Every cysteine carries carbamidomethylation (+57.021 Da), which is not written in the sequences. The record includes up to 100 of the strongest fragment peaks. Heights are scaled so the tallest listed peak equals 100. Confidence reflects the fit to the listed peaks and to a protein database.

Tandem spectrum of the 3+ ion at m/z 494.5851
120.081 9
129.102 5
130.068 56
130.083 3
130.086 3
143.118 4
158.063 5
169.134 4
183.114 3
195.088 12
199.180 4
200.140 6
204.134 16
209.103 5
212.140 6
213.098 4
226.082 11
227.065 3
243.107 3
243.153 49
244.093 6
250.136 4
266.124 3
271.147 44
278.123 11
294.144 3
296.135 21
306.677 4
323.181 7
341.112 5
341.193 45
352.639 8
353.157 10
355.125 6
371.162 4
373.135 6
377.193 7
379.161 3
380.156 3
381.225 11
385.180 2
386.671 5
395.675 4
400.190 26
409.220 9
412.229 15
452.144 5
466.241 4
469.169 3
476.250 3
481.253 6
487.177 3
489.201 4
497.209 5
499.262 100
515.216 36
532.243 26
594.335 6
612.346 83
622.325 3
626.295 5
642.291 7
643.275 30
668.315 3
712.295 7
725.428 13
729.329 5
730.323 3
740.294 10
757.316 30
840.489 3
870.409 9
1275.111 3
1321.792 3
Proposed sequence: [Delta:H(2)C(2)]-MLEDQNLISAHGK
Assignment confidence: high, 90%
Other contenders: none
PTMs: an acetaldehyde adduct on the N-terminus | Share of listed intensity explained: 79% | Backbone bonds with an ion: 12 of 12 | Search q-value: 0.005 | Source protein: cAMP-activated global transcriptional regulator CRP (crp, P0ACK0) | Position in protein: 190-202 | Protein's organism: Escherichia coli
Labelled peaks: 129.102 = y1-H2O, 130.068 = a1, 130.086 = y1-NH3, 158.063 = b1, 195.088 = int(HG), 204.134 = y2, 209.103 = int(AH), 243.107 = int(QN), 243.153 = a2, 244.093 = int(DQ), 250.136 = y5^2, 266.124 = int(AHG), 271.147 = b2, 278.123 = int(SAH-H2O), 296.135 = int(SAH), 306.677 = y6^2, 323.181 = y3-H2O, 341.193 = y3, 353.157 = int(SAHG), 355.125 = int(EDQ-H2O), 373.135 = int(EDQ), 400.190 = b3, 409.220 = int(ISAH), 412.229 = y4, 481.253 = y5-H2O, 487.177 = int(EDQN), 497.209 = b4-H2O, 499.262 = y5, 515.216 = b4, 594.335 = y6-H2O, 612.346 = y6, 643.275 = b5, 668.315 = b12^2, 725.428 = y7, 740.294 = b6-NH3, 757.316 = b6, 870.409 = b7

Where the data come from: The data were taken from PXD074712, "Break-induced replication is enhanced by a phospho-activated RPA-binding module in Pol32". The study covers Escherichia coli and Saccharomyces cerevisiae. Recorded for this sample: material: recombinant Trx-Pol32 RBM (aa 248-264) fusion protein expressed in E. coli; treatment: in vitro kinase reaction with TAP-tagged Cdc7. Digestion: trypsin. The fragmentation method was HCD, and the measurements were made on Orbitrap Exploris 480.